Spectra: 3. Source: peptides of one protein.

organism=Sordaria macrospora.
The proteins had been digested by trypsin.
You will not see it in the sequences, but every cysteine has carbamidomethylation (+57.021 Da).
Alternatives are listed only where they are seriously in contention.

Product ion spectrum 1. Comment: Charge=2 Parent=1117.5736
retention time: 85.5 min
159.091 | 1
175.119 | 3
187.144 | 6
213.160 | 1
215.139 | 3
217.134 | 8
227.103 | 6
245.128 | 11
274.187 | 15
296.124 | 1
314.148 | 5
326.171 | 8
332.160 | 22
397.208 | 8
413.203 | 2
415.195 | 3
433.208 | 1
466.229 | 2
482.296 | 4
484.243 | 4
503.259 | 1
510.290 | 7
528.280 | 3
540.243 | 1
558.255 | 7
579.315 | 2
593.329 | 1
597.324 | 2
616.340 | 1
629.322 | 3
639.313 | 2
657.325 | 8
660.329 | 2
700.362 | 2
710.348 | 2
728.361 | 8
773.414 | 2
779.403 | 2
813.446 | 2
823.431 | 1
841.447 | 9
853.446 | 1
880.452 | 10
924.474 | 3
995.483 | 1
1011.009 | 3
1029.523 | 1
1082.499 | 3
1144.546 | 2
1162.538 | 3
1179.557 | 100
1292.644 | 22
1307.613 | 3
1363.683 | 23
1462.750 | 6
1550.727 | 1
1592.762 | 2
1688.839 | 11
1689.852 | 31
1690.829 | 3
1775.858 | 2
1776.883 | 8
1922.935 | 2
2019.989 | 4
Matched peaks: 175.119 -> y1 | 274.187 -> y2 | 503.259 -> y4 | 616.340 -> y5 | 779.403 -> y6 | 880.452 -> y7 | 995.483 -> y8 | 1082.499 -> y9 | 1179.557 -> y10 | 1292.644 -> y11 | 1363.683 -> y12 | 1462.750 -> y13 | 1688.839 -> y15 | 1775.858 -> y16 | 1922.935 -> y17 | 2019.989 -> y18 | 215.139 -> b2 | 1162.538 -> y10-17 | 528.280 -> b5-18 | 853.446 -> b8-18 | 924.474 -> b9-18 | 187.144 -> a2 | 217.134 -> internal PF-28 | 227.103 -> internal PE | 245.128 -> internal PF | 314.148 -> internal PFS-18 | 326.171 -> internal PEV | 332.160 -> internal PFS | 397.208 -> internal PEVA | 413.203 -> internal SPEV | 510.290 -> internal PEVAL | 558.255 -> internal PFSPE | 657.325 -> internal PFSPEV
Call: TIPFSPEVALPSDTYLNDVR - near certain

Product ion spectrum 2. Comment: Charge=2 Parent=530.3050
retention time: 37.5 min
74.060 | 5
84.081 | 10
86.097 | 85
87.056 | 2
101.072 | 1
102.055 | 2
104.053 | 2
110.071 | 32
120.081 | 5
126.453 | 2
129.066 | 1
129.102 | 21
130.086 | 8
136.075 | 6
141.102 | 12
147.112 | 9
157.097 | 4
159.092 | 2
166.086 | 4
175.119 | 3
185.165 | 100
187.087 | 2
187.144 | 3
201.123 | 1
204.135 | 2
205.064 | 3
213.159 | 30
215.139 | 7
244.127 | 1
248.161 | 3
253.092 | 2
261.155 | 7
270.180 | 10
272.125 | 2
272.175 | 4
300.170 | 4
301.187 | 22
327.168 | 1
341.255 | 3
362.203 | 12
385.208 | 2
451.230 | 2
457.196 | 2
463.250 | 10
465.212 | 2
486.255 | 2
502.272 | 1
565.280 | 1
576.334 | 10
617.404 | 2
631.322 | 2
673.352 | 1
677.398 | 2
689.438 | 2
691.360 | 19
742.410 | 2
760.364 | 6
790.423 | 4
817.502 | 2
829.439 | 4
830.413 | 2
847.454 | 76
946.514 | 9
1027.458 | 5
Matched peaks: 147.112 -> y1 | 261.155 -> y2 | 362.203 -> y3 | 463.250 -> y4 | 576.334 -> y5 | 691.360 -> y6 | 790.423 -> y7 | 847.454 -> y8 | 946.514 -> y9 | 213.159 -> b2 | 270.180 -> b3 | 129.102 -> y1-18 | 130.086 -> y1-17 | 244.127 -> y2-17 | 673.352 -> y6-18 | 829.439 -> y8-18 | 185.165 -> a2 | 157.097 -> internal VG | 187.144 -> internal LT-28 | 215.139 -> internal LT | 272.125 -> internal GVD | 385.208 -> internal GVDL | 74.060 -> T immonium | 84.081 -> K-17 immonium | 86.097 -> L/I immonium | 87.056 -> N immonium
Call: LVGVDLTTNK - near certain

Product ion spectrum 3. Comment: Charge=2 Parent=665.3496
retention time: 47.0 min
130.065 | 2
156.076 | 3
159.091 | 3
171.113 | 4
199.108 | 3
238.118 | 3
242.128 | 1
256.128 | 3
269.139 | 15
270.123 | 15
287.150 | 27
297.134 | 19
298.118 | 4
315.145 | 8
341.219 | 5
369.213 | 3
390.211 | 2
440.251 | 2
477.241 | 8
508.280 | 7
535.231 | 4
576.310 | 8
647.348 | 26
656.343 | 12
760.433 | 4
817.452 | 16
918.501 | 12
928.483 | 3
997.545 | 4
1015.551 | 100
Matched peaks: 390.211 -> y4 | 477.241 -> y5 | 576.310 -> y6 | 647.348 -> y7 | 760.433 -> y8 | 817.452 -> y9 | 918.501 -> y10 | 1015.551 -> y11 | 508.280 -> y11^2 | 315.145 -> b2 | 997.545 -> y11-18 | 297.134 -> b2-18 | 298.118 -> b2-17 | 287.150 -> a2 | 656.343 -> parent-18^2 | 171.113 -> internal GI | 199.108 -> internal PT | 238.118 -> internal PTG-18 | 256.128 -> internal PTG | 341.219 -> internal GIAV | 369.213 -> internal PTGI | 440.251 -> internal PTGIA | 159.091 -> W immonium
Call: QWPTGIAVSASGR - near certain

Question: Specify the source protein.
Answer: Major royal jelly protein (SMACR_08521, A0A8S8ZCS8).

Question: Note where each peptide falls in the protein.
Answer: QWPTGIAVSASGR (58-70), LVGVDLTTNK (181-190), TIPFSPEVALPSDTYLNDVR (194-213).

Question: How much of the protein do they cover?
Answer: 43 of the 469 residues, or 9%.